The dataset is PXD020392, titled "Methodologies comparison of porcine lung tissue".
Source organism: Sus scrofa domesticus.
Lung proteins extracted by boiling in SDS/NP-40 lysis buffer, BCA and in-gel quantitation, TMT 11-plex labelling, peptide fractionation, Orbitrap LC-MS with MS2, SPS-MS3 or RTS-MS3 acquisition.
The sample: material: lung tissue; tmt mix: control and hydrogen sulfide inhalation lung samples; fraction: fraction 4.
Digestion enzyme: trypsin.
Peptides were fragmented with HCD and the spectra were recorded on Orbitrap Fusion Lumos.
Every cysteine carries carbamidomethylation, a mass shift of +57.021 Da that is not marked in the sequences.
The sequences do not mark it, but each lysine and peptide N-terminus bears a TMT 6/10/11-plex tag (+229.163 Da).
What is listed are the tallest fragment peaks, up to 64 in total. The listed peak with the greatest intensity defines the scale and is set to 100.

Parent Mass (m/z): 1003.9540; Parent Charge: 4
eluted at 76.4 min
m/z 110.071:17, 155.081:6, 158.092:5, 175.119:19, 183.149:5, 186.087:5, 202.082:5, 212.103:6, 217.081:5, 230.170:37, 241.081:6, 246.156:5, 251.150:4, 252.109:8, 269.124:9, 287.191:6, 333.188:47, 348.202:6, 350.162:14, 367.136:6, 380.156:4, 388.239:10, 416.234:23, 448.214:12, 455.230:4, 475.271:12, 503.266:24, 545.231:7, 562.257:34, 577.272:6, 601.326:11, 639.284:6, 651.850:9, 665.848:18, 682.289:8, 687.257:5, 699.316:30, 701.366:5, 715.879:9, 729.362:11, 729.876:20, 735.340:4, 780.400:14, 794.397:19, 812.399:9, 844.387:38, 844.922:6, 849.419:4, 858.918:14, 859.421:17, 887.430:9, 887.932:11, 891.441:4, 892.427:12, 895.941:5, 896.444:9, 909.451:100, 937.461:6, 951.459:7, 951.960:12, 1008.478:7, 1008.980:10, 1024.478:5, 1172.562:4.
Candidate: GESPEDKEQEEGQNSEEGPGGGSSEDPLHNDSAR [0.99]
Theoretical neutral mass: 4011.7844 Da
Precursor error: +0.6 ppm
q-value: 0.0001
Protein: Hepatoma-derived growth factor-related protein 2 (HDGFRP2, A0A0B8RTM7)
Protein's organism: Sus scrofa
Precursor neutral mass: 4011.787 Da
Order not shown by the fragments: P4-E5, S15-E25
What each peak is:
mz,ion
110.071,imm. H
155.081,GP internal
158.092,y1-NH3+
175.119,y1+
186.087,GQ internal
202.082,NS internal
212.103,GPG internal
217.081,ES internal
230.170,intact tag
246.156,y2+
251.150,LH internal
252.109,HN internal
269.124,GPGG internal
287.191,b1+
333.188,y3+
348.202,PLH internal
350.162,y6++
367.136,HND internal
388.239,a2+
416.234,b2+
448.214,y4+
455.230,y8++
475.271,a3+
503.266,b3+
545.231,y5-NH3+
562.257,y5+
577.272,PLHND internal
601.326,b7++
665.848,b8++
682.289,y6-NH3+
699.316,y6+
701.366,a5+
729.362,b5+
729.876,b9++
794.397,b10++
812.399,y7+
844.387,b6+
858.918,b11++
859.421,b11++ 13C
887.430,b12++
887.932,b12++ 13C
891.441,y8-H2O+
892.427,y8-NH3+
909.451,y8+
951.459,b13++
951.960,b13++ 13C
1008.478,b14++
1008.980,b14++ 13C
1024.478,y9+